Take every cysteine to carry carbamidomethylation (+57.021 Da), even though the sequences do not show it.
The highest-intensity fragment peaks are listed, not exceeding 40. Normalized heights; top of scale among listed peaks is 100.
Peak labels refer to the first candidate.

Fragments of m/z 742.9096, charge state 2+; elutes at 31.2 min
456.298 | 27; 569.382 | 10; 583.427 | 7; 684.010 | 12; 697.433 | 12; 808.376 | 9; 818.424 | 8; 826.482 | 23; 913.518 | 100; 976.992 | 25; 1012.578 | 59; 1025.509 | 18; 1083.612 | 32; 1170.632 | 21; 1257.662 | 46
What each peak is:
* 456.298 = y4
* 569.382 = y5
* 697.433 = y6
* 826.482 = y7
* 913.518 = y8
* 1012.578 = y9
* 1083.612 = y10
* 1170.632 = y11
* 1257.662 = y12
Candidates:
- INSSAVSEQLPIAR (0.99)
Chemical formula: C63H109N19O22
Theoretical neutral mass: 1483.7995 Da
Error: +3.5 ppm
Cleavages seen: 9 of 13
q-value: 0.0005

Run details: Derived from Arabidopsis thaliana. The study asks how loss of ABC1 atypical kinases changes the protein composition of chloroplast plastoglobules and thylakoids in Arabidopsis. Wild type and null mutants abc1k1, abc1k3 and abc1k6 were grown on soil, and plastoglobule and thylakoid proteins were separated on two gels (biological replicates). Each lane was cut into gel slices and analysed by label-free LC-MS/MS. The digest was prepared with trypsin. Instrument | Q Exactive.